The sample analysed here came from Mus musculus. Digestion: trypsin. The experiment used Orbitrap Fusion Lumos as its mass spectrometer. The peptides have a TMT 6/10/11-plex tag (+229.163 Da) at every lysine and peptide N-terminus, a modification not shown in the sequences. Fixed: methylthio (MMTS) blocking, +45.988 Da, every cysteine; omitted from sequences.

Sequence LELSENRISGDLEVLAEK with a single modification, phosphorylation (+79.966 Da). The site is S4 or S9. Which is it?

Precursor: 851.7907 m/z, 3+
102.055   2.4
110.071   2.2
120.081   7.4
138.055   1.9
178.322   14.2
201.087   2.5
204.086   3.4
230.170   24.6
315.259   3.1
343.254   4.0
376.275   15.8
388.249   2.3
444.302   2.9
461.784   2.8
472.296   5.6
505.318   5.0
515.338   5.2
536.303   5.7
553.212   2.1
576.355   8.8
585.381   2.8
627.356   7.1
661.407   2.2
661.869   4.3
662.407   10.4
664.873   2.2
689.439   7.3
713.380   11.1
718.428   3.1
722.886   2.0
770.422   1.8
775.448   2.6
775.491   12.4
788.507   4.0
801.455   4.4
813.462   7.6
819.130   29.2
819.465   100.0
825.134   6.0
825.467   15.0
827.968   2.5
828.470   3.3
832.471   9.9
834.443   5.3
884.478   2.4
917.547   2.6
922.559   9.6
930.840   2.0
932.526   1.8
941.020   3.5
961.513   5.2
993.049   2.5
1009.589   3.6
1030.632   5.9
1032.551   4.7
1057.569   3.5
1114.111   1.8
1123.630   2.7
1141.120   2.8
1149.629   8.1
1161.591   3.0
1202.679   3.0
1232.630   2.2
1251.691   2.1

A modification at S9 accounts for b7++ at 536.303 and b5+ at 801.455, whereas one at S4 does not. The modified site is S9, giving LELSENRIS(ph)GDLEVLAEK.

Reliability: very strong
Matched peaks:
m/z 376.275: y1+ +K
m/z 505.318: y2+ +E
m/z 576.355: y3+ +A
m/z 689.439: y4+ +L
m/z 788.507: y5+ +V
m/z 917.547: y6+ +E
m/z 1030.632: y7+ +L
m/z 1202.679: y9+ +GD
m/z 343.254: b1+ +L
m/z 472.296: b2+ +E
m/z 585.381: b3+ +L
m/z 801.455: b5+ +SE
m/z 536.303: b7++ +NR
m/z 827.968: y13-H3PO4++
m/z 627.356: b9-H3PO4++
m/z 713.380: b11-H3PO4++
m/z 834.443: b13-H3PO4++
m/z 315.259: a1+
m/z 444.302: a2+
m/z 819.130: parent-H3PO4+++
m/z 102.055: Imm-E
m/z 230.170: whole tag
m/z 828.470: y13-H3PO4++ isotope